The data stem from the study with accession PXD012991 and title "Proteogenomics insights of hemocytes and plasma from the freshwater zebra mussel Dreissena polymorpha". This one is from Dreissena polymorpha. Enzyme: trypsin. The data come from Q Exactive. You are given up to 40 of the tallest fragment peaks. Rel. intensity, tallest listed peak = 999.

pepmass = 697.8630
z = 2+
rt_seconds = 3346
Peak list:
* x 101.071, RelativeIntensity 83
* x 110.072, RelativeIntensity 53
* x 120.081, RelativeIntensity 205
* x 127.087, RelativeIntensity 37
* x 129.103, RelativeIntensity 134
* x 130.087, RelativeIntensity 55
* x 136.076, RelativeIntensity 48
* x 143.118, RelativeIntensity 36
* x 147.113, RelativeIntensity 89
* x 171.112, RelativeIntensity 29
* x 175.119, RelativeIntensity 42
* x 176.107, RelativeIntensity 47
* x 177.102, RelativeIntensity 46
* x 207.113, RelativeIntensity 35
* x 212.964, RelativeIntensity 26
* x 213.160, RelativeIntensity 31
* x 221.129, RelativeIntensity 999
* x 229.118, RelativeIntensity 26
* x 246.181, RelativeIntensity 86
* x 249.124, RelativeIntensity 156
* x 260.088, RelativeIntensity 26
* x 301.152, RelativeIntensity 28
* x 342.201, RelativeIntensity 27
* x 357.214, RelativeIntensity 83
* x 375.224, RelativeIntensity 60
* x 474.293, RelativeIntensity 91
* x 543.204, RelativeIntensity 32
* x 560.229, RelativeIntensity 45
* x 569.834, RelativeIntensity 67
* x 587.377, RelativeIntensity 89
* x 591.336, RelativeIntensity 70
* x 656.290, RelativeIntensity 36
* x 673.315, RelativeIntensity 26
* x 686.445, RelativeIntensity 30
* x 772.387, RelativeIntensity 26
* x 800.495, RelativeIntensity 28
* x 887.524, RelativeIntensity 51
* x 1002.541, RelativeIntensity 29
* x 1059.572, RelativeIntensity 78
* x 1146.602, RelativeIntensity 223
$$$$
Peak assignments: 147.11 (y1), 246.18 (y2), 375.22 (y3), 474.29 (y4), 587.38 (y5), 686.45 (y6), 800.50 (y7), 887.52 (y8), 1002.54 (y9), 1059.57 (y10), 1146.60 (y11), 249.12 (b2), 129.10 (y1-H2O), 130.09 (y1-NH3), 357.21 (y3-H2O), 221.13 (a2), 213.16 (int(VL)), 229.12 (int(VE)), 260.09 (int(SGD)), 301.15 (int(SNV)), 342.20 (int(LVE)), 120.08 (imm. F)
Putative peptide: TFSGDSNVLVEVK
Confidence: 0.75
Lower-ranked matches: other (confidence 0.25)